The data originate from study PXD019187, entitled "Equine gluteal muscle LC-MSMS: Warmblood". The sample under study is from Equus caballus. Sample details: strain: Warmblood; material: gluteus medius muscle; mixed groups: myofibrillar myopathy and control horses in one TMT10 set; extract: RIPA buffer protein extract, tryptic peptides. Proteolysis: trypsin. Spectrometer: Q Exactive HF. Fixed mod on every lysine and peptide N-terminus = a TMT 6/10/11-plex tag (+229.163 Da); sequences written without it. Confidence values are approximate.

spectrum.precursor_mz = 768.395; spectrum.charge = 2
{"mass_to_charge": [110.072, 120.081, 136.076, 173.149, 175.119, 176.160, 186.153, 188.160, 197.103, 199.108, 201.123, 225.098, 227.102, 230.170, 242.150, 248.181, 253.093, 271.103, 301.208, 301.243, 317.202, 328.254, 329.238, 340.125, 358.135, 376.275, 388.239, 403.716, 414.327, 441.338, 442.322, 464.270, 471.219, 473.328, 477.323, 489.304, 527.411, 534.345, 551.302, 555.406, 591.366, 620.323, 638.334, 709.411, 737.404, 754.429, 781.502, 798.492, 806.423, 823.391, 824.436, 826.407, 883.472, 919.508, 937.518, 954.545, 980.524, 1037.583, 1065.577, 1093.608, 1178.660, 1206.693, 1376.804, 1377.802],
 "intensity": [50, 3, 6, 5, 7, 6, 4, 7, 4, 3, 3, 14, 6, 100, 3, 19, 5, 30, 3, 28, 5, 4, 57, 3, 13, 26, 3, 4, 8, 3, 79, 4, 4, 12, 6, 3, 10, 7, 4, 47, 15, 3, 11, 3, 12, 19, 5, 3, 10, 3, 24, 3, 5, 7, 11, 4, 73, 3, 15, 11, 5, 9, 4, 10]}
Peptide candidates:
- SFSSVSLQLSHD [firm]
PTMs: only the fixed ones | Molecular formula: C64[13C]4H107N16[15N]O23 | Matched intensity: 37% | Bond coverage: 10 of 11 | From protein: Caveolin-2 (CAV2, Q2QLB1) | Location: 151-162 | Species: Equus caballus | Measured neutral mass: 1534.775 Da
Peaks accounted for:
110.072	immonium H
120.081	immonium F
230.170	whole tag
253.093	y2-H2O
271.103	y2
317.202	b1
340.125	y3-H2O
358.135	y3
464.270	b2
471.219	y4
551.302	b3
620.323	b4-H2O
638.334	b4
709.411	a5
737.404	b5
806.423	b6-H2O
824.436	b6
919.508	b7-H2O
937.518	b7
1037.583	a8
1065.577	b8
1178.660	b9